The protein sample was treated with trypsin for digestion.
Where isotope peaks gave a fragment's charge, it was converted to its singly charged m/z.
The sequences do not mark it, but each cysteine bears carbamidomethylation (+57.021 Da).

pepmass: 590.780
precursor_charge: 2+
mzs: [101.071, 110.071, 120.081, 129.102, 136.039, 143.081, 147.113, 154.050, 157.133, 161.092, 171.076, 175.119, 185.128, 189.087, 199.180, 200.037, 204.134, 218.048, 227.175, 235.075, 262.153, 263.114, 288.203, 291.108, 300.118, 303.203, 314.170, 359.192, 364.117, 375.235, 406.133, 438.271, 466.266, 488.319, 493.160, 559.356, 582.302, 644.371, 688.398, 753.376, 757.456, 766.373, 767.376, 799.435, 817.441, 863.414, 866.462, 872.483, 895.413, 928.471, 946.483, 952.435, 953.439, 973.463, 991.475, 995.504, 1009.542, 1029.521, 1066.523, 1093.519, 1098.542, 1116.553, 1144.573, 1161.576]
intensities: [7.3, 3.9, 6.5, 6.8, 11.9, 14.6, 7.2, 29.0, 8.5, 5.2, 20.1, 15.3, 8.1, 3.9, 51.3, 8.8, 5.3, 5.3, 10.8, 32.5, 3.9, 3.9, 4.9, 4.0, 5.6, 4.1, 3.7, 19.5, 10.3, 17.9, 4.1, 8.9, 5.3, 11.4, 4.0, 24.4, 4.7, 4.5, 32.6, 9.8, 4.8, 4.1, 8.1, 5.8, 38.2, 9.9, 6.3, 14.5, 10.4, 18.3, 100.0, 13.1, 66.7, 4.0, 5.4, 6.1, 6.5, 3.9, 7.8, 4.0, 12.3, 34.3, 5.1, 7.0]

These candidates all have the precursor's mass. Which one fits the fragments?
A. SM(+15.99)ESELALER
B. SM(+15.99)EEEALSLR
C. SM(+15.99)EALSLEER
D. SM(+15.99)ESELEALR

SM(+15.99)EEEALSLR, option B. The b and y ions that match come to 6 for A, 12 for B, 6 for C and 7 for D.

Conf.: high
Ion assignments:
946.483 → y(8)
817.441 → y(7)
688.398 → y(6)
235.075 → b(2)
559.356 → y(5)
171.076 → b(2)-CH4SO
928.471 → y(8)-H2O
375.235 → y(3)
175.119 → y(1)
488.319 → y(4)
364.117 → b(3)
799.435 → y(7)-H2O
300.118 → b(3)-CH4SO
288.203 → y(2)
493.160 → b(4)
1093.519 → y(9)
1029.521 → y(9)-CH4SO
314.170 → int. EAL